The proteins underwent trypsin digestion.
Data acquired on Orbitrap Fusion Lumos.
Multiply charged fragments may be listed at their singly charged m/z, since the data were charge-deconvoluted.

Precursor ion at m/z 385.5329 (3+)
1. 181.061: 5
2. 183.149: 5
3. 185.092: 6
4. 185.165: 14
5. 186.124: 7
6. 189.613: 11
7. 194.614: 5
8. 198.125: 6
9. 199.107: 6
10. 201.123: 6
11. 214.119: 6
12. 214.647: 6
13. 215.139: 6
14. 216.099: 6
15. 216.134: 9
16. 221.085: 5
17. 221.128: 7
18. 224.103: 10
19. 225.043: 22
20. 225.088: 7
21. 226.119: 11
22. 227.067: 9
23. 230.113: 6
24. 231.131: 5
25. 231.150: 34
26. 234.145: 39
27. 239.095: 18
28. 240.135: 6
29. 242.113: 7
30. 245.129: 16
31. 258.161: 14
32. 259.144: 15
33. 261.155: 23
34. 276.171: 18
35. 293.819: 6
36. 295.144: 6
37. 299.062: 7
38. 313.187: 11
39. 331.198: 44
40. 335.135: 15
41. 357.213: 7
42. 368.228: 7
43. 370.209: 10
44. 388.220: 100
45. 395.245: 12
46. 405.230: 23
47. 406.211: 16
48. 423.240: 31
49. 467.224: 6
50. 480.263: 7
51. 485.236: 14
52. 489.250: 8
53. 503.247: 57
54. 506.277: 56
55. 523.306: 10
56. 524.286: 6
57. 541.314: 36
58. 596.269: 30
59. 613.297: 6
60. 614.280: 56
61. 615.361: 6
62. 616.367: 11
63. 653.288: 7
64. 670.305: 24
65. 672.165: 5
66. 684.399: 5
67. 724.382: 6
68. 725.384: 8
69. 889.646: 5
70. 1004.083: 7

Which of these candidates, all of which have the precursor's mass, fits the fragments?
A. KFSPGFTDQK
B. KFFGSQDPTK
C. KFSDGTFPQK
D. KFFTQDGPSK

Final answer: D, KFFTQDGPSK. Count of matched b and y ions: 2 for A, 3 for B, 1 for C and 8 for D.

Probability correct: 0.99
Matched peaks: 185.092 [internal-PS], 194.614 [y4 2+], 216.134 [y2-H2O], 224.103 [internal-GPS-H2O], 230.113 [internal-TQ], 234.145 [y2], 242.113 [internal-GPS], 258.161 [b2-H2O], 259.144 [b2-NH3], 276.171 [b2], 295.144 [internal-FF], 313.187 [y3-H2O], 331.198 [y3], 370.209 [y4-H2O], 388.220 [y4], 395.245 [a3], 405.230 [b3-H2O], 406.211 [b3-NH3], 423.240 [b3], 485.236 [y5-H2O], 503.247 [y5], 506.277 [b4-H2O], 524.286 [b4], 613.297 [y6-H2O], 614.280 [y6-NH3]